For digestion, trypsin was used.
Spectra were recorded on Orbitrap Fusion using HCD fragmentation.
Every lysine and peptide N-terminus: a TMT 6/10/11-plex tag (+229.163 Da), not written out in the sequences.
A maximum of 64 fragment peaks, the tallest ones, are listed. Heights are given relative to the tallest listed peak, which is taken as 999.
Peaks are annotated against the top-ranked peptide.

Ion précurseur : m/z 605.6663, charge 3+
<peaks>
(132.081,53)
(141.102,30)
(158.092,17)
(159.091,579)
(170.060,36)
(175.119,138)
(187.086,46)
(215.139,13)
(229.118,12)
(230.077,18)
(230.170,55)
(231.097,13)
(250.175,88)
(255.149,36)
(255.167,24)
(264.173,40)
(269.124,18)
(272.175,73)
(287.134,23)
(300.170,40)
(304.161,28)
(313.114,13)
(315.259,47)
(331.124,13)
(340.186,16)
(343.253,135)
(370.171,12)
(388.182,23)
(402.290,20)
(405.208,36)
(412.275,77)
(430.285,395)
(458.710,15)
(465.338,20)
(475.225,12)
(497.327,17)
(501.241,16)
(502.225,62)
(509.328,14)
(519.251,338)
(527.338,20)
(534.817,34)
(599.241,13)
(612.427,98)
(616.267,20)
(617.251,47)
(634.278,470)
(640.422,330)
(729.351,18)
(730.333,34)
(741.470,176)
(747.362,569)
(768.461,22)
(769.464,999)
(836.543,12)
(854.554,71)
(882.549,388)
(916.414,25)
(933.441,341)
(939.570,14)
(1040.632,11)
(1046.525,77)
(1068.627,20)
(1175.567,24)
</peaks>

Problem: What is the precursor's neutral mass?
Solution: The calculation (m/z − 1.00728) × 3 returns 1813.977 Da.

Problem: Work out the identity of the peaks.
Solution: 175.119 (y1 +R), 304.161 (y2 +E), 405.208 (y3 +T), 519.251 (y4 +N), 634.278 (y5 +D), 747.362 (y6 +L), 933.441 (y7 +W), 1046.525 (y8 +L), 1175.567 (y9 +E), 343.253 (b1 +I), 430.285 (b2 +S), 527.338 (b3 +P), 640.422 (b4 +L), 769.464 (b5 +E), 882.549 (b6 +L), 1068.627 (b7 +W), 158.092 (y1-NH3), 287.134 (y2-NH3), 388.182 (y3-NH3), 501.241 (y4-H2O), 502.225 (y4-NH3), 616.267 (y5-H2O), 617.251 (y5-NH3), 729.351 (y6-H2O), 730.333 (y6-NH3), 916.414 (y7-NH3), 458.710 (y7-NH3++), 412.275 (b2-H2O), 509.328 (b3-H2O), 315.259 (a1), 402.290 (a2), 612.427 (a4), 741.470 (a5), 854.554 (a6), 1040.632 (a7), 229.118 (int. LD), 230.077 (int. DN), 231.097 (int. TE), 272.175 (int. LW-CO), 300.170 (int. LW), 313.114 (int. DNT-H2O), 331.124 (int. DNT), 340.186 (int. PLE), 159.091 (immonium W), 230.170 (cleaved tag)

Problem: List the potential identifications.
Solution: ISPLELWLDNTER
Reliability: 99%